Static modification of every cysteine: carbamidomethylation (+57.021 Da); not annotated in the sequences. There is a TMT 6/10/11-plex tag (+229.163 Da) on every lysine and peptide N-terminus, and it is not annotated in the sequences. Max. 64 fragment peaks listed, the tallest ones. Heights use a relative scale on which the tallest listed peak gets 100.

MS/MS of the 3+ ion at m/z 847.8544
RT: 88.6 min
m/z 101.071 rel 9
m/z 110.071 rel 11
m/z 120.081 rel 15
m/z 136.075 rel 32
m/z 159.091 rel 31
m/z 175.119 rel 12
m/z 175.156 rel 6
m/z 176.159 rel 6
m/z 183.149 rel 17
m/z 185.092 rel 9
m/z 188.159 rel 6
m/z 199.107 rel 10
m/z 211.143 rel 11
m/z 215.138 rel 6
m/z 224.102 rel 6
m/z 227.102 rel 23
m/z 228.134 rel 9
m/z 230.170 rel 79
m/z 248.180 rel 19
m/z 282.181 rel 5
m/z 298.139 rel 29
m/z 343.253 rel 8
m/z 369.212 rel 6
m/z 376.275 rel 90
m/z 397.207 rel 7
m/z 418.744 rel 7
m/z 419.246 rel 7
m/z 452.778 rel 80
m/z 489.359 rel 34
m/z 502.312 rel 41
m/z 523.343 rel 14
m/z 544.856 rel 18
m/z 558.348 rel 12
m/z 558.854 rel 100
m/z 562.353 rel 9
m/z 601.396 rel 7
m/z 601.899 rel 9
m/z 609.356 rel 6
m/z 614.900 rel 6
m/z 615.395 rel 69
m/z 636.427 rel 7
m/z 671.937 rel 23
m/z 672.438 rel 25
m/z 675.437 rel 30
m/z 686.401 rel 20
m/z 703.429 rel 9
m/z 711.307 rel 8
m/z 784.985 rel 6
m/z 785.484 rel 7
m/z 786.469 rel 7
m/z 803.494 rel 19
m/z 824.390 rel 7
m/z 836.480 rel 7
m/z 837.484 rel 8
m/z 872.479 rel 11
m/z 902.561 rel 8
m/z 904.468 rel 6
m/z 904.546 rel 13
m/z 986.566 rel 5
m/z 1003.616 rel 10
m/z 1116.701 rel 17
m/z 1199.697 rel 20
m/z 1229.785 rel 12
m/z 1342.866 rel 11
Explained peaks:
y1+	376.275
y2+	489.359
y3+	675.437
y4+	803.494
y5+	902.561
y8+	1199.697
b4+	904.546
b4++	452.778
b5+	1003.616
b5++	502.312
b6+	1116.701
b6++	558.854
b7+	1229.785
b7++	615.395
b8+	1342.866
b8++	671.937
b10++	784.985
y4-H2O+	785.484
y4-NH3+	786.469
int(LP-CO)	183.149
int(PE-CO)	199.107
int(LP)	211.143
int(PE)	227.102
int(VQ)	228.134
int(PEA)	298.139
int(PEAV)	397.207
immonium Q	101.071
immonium W	159.091
cleaved tag	230.170
b8++ isotope	672.438
Sequences that fit:
1. TKTDVLILPEAVQWIK (very high, 99%)
Calculated monoisotopic mass: 2540.5550 Da; Share of listed intensity explained: 72%; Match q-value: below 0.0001; From protein: Endoplasmic reticulum aminopeptidase 1 (Erap1, Q9EQH2); Organism: Mus musculus; Neutral mass: 2540.541 Da; Stretches of unproven order: T1-D4, P9-E10

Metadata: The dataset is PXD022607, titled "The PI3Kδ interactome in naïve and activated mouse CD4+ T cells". Sample source (organism): Mus musculus. Experimental condition: material: CD4+ T cell blasts; extract: streptavidin affinity purification; mixed: p110δ-AviTag vs control pull-down, unstimulated vs TCR-stimulated. The digestion used trypsin. MS2 spectra: HCD, acquired on Q Exactive Plus.